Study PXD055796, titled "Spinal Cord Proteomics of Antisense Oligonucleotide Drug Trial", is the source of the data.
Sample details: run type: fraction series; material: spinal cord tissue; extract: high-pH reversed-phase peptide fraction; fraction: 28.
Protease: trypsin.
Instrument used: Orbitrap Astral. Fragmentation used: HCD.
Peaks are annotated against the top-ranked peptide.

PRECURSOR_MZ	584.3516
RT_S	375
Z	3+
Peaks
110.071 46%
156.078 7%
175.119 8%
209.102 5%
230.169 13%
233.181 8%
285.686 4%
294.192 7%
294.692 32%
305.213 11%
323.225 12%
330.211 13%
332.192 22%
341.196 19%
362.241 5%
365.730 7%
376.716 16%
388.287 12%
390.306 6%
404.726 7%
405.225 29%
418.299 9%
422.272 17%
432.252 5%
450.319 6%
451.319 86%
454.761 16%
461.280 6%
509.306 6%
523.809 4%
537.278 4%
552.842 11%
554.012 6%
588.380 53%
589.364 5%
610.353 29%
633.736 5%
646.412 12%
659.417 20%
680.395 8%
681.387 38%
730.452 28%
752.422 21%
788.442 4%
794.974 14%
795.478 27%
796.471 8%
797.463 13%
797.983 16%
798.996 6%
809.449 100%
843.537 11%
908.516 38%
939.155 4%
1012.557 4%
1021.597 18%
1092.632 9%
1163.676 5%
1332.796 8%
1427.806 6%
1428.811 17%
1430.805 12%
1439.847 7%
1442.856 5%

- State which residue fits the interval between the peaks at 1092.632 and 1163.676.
  The step is 71.044; alanine (A) has residue mass 71.037 and matches it.

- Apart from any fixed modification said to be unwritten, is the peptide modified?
  Yes, it carries a TMTpro tag on the N-terminus and a TMTpro tag on K12.

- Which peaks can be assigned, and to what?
  m/z 110.071: H immonium
m/z 209.102: int(AH)
m/z 294.692: y2(2+)
m/z 305.213: tag ion
m/z 330.211: y3(2+)
m/z 365.730: y4(2+)
m/z 422.272: y5(2+)
m/z 451.319: y1
m/z 509.306: b2
m/z 588.380: y2
m/z 610.353: b3
m/z 659.417: y3
m/z 681.387: b4
m/z 730.452: y4
m/z 752.422: b5
m/z 809.449: b6
m/z 843.537: y5
m/z 908.516: b7
m/z 1021.597: b8
m/z 1092.632: b9
m/z 1163.676: b10

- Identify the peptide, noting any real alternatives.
  [TMTpro]-GFTAAGVLAAHK[TMTpro]
Confidence in the match: 0.99

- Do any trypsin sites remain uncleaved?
  It has none.